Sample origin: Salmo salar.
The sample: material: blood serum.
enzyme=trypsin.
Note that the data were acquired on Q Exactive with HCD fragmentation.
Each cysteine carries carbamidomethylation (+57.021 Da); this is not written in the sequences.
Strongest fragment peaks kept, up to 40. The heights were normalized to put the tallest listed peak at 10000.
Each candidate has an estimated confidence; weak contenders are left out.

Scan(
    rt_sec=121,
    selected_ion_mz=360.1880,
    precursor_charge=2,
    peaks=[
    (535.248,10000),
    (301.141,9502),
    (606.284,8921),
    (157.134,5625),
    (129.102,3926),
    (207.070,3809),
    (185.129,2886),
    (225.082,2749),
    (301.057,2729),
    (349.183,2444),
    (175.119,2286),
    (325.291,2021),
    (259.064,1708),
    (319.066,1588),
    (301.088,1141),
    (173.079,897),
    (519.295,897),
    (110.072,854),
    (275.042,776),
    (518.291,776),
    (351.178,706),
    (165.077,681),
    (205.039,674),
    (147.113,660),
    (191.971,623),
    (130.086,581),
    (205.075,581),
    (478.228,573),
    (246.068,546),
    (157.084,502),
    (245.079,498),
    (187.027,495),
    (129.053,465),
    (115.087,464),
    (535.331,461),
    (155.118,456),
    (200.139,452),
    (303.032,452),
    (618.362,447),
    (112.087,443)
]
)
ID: IAGESSR
Estimated probability: 0.99
Modified residues: none; Backbone bonds with an ion: 5 of 6; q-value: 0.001; Neutral mass: 718.361 Da; Order not fixed by the main ion series: none
Labelled peaks:
m/z 175.119: y1
m/z 349.183: y3
m/z 478.228: y4
m/z 535.248: y5
m/z 606.284: y6
m/z 185.129: b2
m/z 157.134: a2
m/z 112.087: R-NH3 immonium